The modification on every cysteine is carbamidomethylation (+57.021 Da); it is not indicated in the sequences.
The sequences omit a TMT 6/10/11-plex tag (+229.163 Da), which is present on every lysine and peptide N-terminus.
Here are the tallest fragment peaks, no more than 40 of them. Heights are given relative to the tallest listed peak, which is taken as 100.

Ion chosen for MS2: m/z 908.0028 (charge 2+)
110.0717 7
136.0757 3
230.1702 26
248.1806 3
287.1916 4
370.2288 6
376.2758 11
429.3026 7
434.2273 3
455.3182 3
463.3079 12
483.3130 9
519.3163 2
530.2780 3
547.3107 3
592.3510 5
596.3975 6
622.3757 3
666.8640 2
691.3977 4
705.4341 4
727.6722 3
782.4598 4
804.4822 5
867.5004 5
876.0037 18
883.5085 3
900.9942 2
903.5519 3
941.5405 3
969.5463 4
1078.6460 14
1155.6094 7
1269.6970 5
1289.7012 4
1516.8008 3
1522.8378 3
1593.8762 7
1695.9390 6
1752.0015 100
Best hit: GM(ox)IIGETYLESK
Certainty: almost certain, 99%
Other candidates: none
Error: +0.5 ppm
Intensity explained: 41%
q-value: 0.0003
Precursor neutral mass: 1813.991 Da
Explained peaks: Imm-Y 136.0757; intact tag 230.1702; b1 287.1916; b2-CH4SO 370.2288; y1 376.2758; b2 434.2273; y2 463.3079; b3-CH4SO 483.3130; a3 519.3163; b3 547.3107; y3 592.3510; b4-CH4SO 596.3975; y10^2 691.3977; y4 705.4341; b6-CH4SO 782.4598; p-CH4SO^2 876.0037; b7-CH4SO 883.5085; y6 969.5463; y8 1155.6094

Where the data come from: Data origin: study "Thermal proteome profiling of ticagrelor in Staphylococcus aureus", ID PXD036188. Taxonomy: Staphylococcus aureus. Conditions of this sample: tmt mix: ticagrelor doses and temperatures (2D thermal proteome profiling). Digestion: trypsin. MS/MS acquired on Q Exactive.